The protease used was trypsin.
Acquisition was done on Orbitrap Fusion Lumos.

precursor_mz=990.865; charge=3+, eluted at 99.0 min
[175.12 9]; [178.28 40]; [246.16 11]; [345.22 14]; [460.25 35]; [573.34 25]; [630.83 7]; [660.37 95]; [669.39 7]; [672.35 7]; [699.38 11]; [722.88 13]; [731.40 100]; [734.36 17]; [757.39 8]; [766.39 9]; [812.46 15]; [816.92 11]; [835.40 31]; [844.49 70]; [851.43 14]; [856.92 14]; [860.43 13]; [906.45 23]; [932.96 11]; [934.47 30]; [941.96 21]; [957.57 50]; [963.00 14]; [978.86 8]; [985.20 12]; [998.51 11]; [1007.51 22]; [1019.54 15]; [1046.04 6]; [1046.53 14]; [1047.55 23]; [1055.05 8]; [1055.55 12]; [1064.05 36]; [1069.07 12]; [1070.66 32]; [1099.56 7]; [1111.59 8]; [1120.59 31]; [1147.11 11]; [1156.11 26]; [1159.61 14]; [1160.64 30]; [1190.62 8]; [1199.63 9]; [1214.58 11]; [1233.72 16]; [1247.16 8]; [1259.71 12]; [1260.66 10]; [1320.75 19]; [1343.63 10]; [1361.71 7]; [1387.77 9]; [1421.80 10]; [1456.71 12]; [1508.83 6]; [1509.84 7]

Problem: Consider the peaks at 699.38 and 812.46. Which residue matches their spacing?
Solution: That is a gap of 113.08, so it matches leucine or isoleucine (L/I) (residue mass 113.08).

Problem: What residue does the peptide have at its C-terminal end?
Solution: Arginine, i.e. R.

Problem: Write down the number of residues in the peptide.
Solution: 27 amino acid residues.

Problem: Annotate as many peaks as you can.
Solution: y1 +R = 175.12, y2 +A = 246.16, y3 +V = 345.22, y4 +D = 460.25, y5 +L = 573.34, y6 +S = 660.37, y7 +A = 731.40, y8 +L = 844.49, y9 +L = 957.57, y10 +L = 1070.66, y11 +Y = 1233.72, y12 +S = 1320.75, y13 +T = 1421.80, y14 +S = 1508.83, b6 = 699.38, b7 +L = 812.46, b9 +SM(+15.99) = 1046.53, b10 +L = 1159.61, b11 +T = 1260.66, b11++ = 630.83, b12 +T = 1361.71, b18++ = 1007.51, b19++ +L = 1064.05, b20++ +L = 1120.59, b21++ +A = 1156.11, b22++ +S = 1199.63, b12-H2O++ = 672.35, b13-H2O++ = 722.88, b14-H2O++ = 766.39, b15-H2O++ = 816.92, b16-H2O++ = 860.43, b17-H2O++ = 941.96, b18-H2O++ = 998.51, b19-H2O++ = 1055.05, b19-NH3++ = 1055.55, b20-H2O++ = 1111.59, b21-H2O++ = 1147.11, b22-H2O++ = 1190.62, b23-H2O++ = 1247.16, precursor-NH3+++ = 985.20, y14 13C = 1509.84

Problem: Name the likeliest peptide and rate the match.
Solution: DRVQSILSM(+15.99)LTTTSTSYLLLASLDVAR
Match probability: 99%

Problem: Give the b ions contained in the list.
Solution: b6, b7, b9, b10, b11, b12, b18, b19, b20, b21 and b22.

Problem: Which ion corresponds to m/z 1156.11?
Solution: The signal at m/z 1156.11 is annotated b21++: the first 21 residues (DRVQSILSMLTTTSTSYLLLA), charge 2+.

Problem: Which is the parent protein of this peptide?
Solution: Arginine decarboxylase (speA, P21885), residues 247 to 273.